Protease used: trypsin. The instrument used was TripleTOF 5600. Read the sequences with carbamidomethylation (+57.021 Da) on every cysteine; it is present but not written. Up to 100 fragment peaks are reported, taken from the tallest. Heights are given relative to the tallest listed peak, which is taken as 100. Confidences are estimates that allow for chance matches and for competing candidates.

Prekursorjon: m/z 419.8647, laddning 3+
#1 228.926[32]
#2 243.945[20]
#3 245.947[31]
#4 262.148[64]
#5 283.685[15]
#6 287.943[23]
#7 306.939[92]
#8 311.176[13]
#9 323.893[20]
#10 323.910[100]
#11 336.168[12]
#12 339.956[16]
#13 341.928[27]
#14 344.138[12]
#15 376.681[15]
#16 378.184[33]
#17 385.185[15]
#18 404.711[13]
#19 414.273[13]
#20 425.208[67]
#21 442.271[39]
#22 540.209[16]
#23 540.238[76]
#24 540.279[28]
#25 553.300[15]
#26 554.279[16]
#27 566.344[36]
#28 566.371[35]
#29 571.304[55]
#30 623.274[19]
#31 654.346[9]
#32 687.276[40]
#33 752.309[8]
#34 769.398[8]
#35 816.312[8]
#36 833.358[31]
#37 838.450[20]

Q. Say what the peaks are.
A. 262.15 y2+ +SR, 425.21 y3+ +Y, 540.24 y4+ +D, 687.28 y5+ +M(ox), 344.14 y5++, 816.31 y6+ +E, 442.27 b4+, 571.30 b5+ +E, 833.36 b7+ +M(ox)D, 623.27 y5-CH4SO+, 752.31 y6-CH4SO+, 311.18 b3-H2O+, 553.30 b5-H2O+, 554.28 b5-NH3+

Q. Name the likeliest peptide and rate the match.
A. KAEIEM(ox)DYSR
Posterior probability: 0.99

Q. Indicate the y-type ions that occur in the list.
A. y2, y3, y4, y5 and y6.

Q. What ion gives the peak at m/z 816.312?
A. The signal at m/z 816.312 is annotated y6+: the last 6 residues (EMDYSR), charge 1+.